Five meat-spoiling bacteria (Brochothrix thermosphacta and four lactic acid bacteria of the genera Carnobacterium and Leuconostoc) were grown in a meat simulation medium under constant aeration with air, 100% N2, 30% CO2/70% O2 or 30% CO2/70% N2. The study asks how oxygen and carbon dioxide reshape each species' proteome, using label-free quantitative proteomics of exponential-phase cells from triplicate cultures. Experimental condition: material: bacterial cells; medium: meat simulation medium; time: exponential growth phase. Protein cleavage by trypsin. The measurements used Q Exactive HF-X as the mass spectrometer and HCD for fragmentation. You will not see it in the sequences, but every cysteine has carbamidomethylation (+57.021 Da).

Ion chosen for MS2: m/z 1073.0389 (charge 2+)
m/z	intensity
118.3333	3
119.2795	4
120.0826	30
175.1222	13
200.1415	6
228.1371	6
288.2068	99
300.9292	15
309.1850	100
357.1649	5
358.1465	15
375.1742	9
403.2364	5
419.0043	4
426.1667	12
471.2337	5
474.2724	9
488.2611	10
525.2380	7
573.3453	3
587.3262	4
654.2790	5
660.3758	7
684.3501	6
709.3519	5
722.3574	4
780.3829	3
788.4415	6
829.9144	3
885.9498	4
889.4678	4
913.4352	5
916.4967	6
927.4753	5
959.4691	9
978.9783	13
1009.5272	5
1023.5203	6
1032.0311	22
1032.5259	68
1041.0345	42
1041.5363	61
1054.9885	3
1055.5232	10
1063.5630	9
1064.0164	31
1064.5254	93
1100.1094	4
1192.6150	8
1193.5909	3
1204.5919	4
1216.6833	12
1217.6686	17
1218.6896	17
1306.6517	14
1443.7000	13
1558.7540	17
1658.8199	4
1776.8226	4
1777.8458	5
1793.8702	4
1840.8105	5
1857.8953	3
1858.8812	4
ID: QVM[Oxidation]LVDHNEFQQSVADIR
Confidence in the match: secure
PTMs: oxidation on M3
Matched intensity: 61%
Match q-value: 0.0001
Source protein: Probable manganese-dependent inorganic pyrophosphatase (ppaC, A0AAW9JYZ6)
Residues: 70-87
Taxon: Carnobacterium maltaromaticum
Order not shown by the fragments: Q1-V2
Fragment ions: {"175.1222": "y1", "288.2068": "y2", "403.2364": "y3", "474.2724": "y4", "573.3453": "y5", "660.3758": "y6", "788.4415": "y7", "916.4967": "y8", "1063.5630": "y9", "1192.6150": "y10", "1306.6517": "y11", "1443.7000": "y12", "722.3574": "y12^2+", "1558.7540": "y13", "885.9498": "y15^2+", "959.4691": "y16^2+", "228.1371": "b2", "375.1742": "b3", "488.2611": "b4", "587.3262": "b5", "1857.8953": "b16", "927.4753": "y16-CH4SO^2+", "357.1649": "b3-H2O", "358.1465": "b3-NH3", "471.2337": "b4-NH3", "684.3501": "b6-H2O", "889.4678": "b8-CH4SO", "1793.8702": "b16-CH4SO", "1840.8105": "b16-NH3", "200.1415": "a2", "1041.0345": "precursor-CH4SO^2+", "1064.0164": "precursor-H2O^2+", "1064.5254": "precursor-NH3^2+", "120.0826": "F immonium", "1041.5363": "precursor-CH4SO^2+ 13C"}